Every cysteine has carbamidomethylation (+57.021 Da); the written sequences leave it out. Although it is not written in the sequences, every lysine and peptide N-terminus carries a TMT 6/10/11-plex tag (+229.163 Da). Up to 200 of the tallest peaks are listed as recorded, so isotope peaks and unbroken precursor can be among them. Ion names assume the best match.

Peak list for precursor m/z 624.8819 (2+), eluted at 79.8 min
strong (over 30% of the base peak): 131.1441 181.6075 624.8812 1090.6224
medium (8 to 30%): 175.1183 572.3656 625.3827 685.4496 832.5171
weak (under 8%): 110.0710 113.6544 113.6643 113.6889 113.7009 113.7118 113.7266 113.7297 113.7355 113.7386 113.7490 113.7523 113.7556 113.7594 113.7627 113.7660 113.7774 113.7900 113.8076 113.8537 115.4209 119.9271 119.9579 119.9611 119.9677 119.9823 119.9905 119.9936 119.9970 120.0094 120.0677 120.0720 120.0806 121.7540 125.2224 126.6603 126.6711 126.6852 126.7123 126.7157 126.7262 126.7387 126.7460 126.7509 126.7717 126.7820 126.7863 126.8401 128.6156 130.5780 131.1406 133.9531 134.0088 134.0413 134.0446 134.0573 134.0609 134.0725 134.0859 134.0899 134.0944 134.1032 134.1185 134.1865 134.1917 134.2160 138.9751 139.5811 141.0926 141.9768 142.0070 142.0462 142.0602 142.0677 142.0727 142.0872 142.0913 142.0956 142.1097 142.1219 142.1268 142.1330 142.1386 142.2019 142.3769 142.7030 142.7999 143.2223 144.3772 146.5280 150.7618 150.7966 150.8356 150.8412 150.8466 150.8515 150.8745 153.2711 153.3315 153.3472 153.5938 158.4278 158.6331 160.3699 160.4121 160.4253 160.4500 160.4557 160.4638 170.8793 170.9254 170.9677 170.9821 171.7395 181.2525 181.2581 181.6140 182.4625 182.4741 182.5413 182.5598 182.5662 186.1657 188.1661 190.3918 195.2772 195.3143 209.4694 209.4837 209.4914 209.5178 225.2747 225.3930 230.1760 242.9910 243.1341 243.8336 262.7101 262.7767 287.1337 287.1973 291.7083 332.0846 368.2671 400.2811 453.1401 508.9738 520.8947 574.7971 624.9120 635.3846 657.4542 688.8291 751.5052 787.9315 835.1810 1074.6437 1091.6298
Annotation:
120.0806,imm(F)
131.1406,tag reporter
131.1441,tag reporter
175.1183,y(1)
287.1337,y(2)-NH3
287.1973,b(1)
400.2811,b(2)
572.3656,b(4)
624.8812,precursor^2
625.3827,precursor^2 iso1
657.4542,a(5)
685.4496,b(5)
832.5171,b(6)
1074.6437,b(8)
Peptide call: GLATIFLER
Assignment confidence: very high, 98%
Mods: only the fixed ones | Calculated monoisotopic mass: 1247.7441 Da | Backbone bonds with an ion: 6 of 8 | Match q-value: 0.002 | Species: Escherichia coli | Precursor neutral mass: 1247.749 Da | Order not shown by the fragments: A3-T4, L7-E8

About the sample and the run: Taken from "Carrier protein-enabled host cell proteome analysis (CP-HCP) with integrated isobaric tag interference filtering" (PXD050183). The sample was prepared from Escherichia coli. The sample: strain: DH5-alpha; material: cell lysate digest; medium: LB broth. The protease here was trypsin. Mass spectrometer: Orbitrap Fusion. Fragmentation method: HCD.